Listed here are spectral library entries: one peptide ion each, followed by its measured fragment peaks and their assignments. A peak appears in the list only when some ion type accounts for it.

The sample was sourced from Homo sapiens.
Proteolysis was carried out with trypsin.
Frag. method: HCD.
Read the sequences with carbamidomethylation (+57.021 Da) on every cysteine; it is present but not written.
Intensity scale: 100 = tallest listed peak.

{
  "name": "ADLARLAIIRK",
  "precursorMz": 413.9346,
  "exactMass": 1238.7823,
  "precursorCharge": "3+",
  "mzs": [129.102, 130.086, 147.113, 159.076, 187.071, 265.195, 300.154, 351.912, 416.297, 435.306, 454.311, 462.310, 470.824, 518.853, 527.363, 529.381, 575.877, 576.367, 584.879, 600.422, 711.414, 713.503],
  "intensities": [10, 6, 8, 21, 18, 3, 2, 3, 8, 3, 4, 2, 35, 7, 100, 8, 4, 8, 65, 4, 3, 3],
  "label": ["y1-18", "y1-17", "y1", "a2", "b2", "y4^2", "b3", "y9^3", "y3", "y7^2", "internal LARL", "y8-17^2", "y8^2", "y9-17^2", "y9^2", "y4", "y10-18^2", "y10-17^2", "y10^2", "y5", "b7", "y6"]
}
Chance of being right: 99%

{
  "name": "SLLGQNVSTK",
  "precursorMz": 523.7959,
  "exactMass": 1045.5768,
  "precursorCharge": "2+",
  "mzs": [101.071, 129.102, 130.086, 143.118, 147.113, 171.113, 173.128, 201.123, 248.161, 300.128, 335.193, 399.197, 423.737, 434.259, 548.304, 676.366, 715.366, 716.356, 733.383, 846.466],
  "intensities": [7, 39, 15, 7, 21, 5, 100, 45, 6, 3, 13, 3, 3, 5, 8, 8, 3, 5, 58, 47],
  "label": ["Imm-Q", "y1-18", "y1-17", "internal LG-28", "y1", "internal LG", "a2", "b2", "y2", "internal GQN", "y3", "internal GQNV", "y8^2", "y4", "y5", "y6", "y7-18", "y7-17", "y7", "y8"]
}
Chance of being right: 99%

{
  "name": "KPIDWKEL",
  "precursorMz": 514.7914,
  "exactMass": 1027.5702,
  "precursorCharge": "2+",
  "mzs": [101.108, 102.055, 132.102, 159.092, 226.155, 243.133, 326.171, 339.238, 389.238, 440.237, 444.223, 449.243, 450.744, 454.266, 506.284, 512.247, 575.313, 640.346, 672.330, 690.346, 768.441, 900.485],
  "intensities": [23, 46, 24, 33, 24, 100, 42, 17, 25, 23, 17, 38, 45, 35, 42, 41, 28, 73, 25, 35, 41, 64],
  "label": ["a1", "Imm-E", "y1", "Imm-W", "b2", "y2-18", "internal PID", "b3", "y3", "b7-18^2", "internal WKE", "b7^2", "y7^2", "b4", "p-17^2", "internal PIDW", "y4", "b5", "y5-18", "y5", "b6", "y7"]
}
Chance of being right: 99%

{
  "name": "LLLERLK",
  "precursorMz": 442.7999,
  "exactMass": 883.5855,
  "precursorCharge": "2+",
  "mzs": [102.055, 129.102, 130.086, 147.113, 199.180, 215.139, 227.175, 242.186, 243.133, 260.197, 264.168, 273.174, 329.715, 340.258, 356.217, 386.257, 416.297, 527.328, 528.312, 545.339, 641.397, 658.424, 754.478, 771.507],
  "intensities": [1, 6, 2, 2, 66, 5, 32, 2, 6, 1, 1, 1, 19, 2, 2, 11, 19, 2, 2, 35, 3, 100, 2, 19],
  "label": ["Imm-E", "y1-18", "y1-17", "y1", "a2", "internal LE-28", "b2", "y2-18", "internal LE", "y2", "y4-18^2", "y4^2", "y5^2", "b3", "internal LLE", "y6^2", "y3", "y4-18", "y4-17", "y4", "y5-17", "y5", "y6-17", "y6"]
}
Chance of being right: 99%